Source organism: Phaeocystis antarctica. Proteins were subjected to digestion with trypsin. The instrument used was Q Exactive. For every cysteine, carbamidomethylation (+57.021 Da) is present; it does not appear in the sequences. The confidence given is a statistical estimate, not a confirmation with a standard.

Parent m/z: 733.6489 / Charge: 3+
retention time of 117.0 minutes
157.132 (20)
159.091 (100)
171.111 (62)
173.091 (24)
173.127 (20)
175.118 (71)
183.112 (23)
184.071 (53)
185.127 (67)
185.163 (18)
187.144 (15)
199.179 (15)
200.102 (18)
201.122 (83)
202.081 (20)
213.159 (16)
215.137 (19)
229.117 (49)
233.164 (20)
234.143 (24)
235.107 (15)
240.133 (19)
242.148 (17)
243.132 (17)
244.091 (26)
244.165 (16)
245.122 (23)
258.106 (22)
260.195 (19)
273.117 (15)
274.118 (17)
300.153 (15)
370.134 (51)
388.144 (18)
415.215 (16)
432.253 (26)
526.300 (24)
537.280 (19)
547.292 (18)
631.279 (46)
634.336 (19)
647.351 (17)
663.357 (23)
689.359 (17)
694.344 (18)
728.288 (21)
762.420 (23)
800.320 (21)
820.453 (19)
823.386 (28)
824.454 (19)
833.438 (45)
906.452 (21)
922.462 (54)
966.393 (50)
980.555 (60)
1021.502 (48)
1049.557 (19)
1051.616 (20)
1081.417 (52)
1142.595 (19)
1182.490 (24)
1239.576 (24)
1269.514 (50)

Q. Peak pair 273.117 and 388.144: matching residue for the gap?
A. With a residue mass of 115.027, aspartate (D) matches the gap of 115.027.

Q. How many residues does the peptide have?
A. A total of 21 residues.

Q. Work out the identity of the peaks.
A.
y2 +SK: 234.143
y5 +HME: 631.279
y8 +GYD: 966.393
y9 +D: 1081.417
y12++ +WST: 728.288
y14++ +GS: 800.320
b3 +GSG: 202.081
b4 +A: 273.117
b5 +D: 388.144
y3-H2O++: 173.091
b3-H2O: 184.071
b5-H2O: 370.134
a4: 245.122
internal GAD: 244.091
internal ADI: 300.153
immonium W: 159.091

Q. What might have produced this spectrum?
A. GSGADIVGSWSTDGYDHMESK
Posterior probability: 99%
Other possibilities: n/a